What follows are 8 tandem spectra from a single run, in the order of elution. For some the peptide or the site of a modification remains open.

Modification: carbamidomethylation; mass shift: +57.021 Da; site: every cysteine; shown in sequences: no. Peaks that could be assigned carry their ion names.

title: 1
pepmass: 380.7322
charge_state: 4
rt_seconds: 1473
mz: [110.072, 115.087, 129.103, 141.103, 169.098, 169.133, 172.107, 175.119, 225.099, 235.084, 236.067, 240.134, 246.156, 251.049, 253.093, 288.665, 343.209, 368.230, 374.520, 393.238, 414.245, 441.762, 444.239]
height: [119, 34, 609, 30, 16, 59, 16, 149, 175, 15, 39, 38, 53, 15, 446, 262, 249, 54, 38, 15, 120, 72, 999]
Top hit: unassigned

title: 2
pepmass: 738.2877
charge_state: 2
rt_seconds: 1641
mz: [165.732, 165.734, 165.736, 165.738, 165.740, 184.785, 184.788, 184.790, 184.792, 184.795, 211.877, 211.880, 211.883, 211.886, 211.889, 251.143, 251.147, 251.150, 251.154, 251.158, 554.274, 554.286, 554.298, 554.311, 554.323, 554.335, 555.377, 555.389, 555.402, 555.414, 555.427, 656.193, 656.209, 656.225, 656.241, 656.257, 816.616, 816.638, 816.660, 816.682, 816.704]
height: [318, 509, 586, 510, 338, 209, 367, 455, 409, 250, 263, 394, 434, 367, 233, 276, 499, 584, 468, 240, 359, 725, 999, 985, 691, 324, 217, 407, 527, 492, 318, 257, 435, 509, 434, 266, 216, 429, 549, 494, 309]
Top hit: none found

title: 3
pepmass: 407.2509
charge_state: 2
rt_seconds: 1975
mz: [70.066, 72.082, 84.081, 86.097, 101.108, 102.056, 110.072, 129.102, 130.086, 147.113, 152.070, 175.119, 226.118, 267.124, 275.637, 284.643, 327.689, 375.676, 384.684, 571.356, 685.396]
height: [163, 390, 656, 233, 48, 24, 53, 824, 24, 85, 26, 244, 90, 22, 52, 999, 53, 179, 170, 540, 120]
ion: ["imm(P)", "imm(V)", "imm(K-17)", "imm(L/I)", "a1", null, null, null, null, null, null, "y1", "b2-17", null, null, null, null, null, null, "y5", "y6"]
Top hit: KNPSVIR
Reliability: good, 85%
Alternatives: none of these, speculative, 15%
Chemical formula: C35H64N12O10

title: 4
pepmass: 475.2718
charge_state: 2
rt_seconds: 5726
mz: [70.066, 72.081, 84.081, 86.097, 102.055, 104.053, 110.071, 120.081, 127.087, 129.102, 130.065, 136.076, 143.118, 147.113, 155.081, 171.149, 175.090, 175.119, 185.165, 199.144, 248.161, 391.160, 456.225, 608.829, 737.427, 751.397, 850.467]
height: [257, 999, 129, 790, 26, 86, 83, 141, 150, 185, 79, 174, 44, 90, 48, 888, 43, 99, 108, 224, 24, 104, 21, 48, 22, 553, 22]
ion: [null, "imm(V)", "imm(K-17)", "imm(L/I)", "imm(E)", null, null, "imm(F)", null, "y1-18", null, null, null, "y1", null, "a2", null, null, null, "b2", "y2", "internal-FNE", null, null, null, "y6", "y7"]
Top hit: VVFNEITK
Reliability: fair, 70%
Alternatives: none of these, speculative, 30%

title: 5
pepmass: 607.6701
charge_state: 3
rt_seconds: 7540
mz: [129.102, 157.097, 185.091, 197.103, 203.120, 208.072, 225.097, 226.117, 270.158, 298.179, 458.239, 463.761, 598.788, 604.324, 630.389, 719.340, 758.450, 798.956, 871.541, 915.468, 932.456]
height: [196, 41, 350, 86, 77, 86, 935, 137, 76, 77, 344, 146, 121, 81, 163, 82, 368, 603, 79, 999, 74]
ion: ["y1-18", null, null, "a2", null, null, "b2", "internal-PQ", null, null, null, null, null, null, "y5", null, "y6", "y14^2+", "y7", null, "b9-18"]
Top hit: SHPQLSQATIQDVLRK
Reliability: good, 90%
Chemical formula: C78H133N25O25

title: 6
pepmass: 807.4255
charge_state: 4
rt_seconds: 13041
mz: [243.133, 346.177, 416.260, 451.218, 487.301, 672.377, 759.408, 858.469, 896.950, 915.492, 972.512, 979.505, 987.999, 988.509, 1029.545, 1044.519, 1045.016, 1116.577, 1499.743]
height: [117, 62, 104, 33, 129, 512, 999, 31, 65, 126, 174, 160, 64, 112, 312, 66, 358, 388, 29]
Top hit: unidentified

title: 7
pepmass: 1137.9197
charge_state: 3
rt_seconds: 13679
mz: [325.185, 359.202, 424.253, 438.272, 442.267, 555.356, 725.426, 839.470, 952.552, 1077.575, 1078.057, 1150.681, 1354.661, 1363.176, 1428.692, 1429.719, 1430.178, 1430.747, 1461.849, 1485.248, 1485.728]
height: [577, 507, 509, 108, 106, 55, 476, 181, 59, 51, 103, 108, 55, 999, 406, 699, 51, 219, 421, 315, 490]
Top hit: unidentified

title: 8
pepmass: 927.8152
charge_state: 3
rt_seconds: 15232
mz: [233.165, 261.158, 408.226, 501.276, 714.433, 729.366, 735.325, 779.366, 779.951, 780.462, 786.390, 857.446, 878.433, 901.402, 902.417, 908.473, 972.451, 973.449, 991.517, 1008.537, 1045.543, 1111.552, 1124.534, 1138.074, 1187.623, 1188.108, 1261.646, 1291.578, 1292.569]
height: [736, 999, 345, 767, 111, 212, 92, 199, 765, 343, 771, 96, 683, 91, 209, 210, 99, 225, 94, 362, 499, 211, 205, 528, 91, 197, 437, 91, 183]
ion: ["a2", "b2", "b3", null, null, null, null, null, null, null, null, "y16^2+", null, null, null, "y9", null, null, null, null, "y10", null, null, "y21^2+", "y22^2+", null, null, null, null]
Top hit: LFFVDFADIHFISALHGTGVGNLYK
Reliability: good, 90%
Chemical formula: C134H193N31O34

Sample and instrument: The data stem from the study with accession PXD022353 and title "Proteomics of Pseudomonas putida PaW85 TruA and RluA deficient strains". Origin (species): Pseudomonas putida KT2440. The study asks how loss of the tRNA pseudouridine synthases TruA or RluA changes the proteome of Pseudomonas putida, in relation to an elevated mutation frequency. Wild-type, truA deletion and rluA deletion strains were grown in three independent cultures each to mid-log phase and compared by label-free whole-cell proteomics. Sample details: strain: PaW85 (KT2440 isogenic); material: whole cells; genotype: wild type; medium: M9 glucose + casamino acids; time: mid-log phase. Digestion protease: trypsin. The instrument used was LTQ Orbitrap XL.